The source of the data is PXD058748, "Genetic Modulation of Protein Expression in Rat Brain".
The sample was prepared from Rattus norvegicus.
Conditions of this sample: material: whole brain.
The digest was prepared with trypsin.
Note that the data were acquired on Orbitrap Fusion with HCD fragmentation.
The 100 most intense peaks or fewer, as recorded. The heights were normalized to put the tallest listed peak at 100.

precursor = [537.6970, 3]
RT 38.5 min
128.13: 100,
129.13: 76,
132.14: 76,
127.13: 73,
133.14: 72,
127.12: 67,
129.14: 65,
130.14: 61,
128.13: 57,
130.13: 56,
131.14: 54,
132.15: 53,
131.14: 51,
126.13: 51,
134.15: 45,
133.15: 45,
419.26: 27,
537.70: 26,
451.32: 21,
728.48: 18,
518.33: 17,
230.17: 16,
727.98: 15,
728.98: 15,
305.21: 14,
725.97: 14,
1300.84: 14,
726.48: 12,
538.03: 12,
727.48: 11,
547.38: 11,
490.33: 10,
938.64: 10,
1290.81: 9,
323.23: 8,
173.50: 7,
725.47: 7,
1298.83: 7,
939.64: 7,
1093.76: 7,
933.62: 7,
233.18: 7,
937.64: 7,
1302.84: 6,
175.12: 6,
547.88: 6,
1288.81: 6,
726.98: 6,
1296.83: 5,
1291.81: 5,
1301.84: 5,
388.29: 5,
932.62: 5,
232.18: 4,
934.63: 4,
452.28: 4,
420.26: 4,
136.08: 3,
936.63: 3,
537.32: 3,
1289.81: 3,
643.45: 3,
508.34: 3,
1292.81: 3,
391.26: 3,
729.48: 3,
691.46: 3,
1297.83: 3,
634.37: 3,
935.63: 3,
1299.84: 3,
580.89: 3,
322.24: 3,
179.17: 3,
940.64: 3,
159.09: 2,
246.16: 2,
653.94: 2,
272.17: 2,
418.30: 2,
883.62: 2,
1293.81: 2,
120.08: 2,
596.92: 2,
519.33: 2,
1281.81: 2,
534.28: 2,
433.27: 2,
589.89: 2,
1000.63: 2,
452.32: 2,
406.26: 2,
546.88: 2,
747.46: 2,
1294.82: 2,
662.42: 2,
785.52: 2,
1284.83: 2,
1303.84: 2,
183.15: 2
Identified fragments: [(126.13, "reporter"), (127.12, "reporter"), (127.13, "reporter"), (128.13, "reporter"), (128.13, "reporter"), (129.13, "reporter"), (129.14, "reporter"), (130.13, "reporter"), (130.14, "reporter"), (131.14, "reporter"), (131.14, "reporter"), (132.14, "reporter"), (132.15, "reporter"), (133.14, "reporter"), (133.15, "reporter"), (134.15, "reporter"), (305.21, "whole tag"), (451.32, "y1"), (452.32, "y1 M+1"), (490.33, "a3"), (518.33, "b3"), (519.33, "b3 M+1"), (537.70, "precursor+++"), (538.03, "precursor+++ M+1"), (547.38, "y4++"), (547.88, "y4++ M+1"), (580.89, "b6++"), (883.62, "y2"), (1093.76, "y4")]
Peptide: (tmtpro)-AAAPLK(tmtpro)K(tmtpro) (confidence 65%); alternatively another sequence or form (confidence 35%)
Neutral mass: 1610.069 Da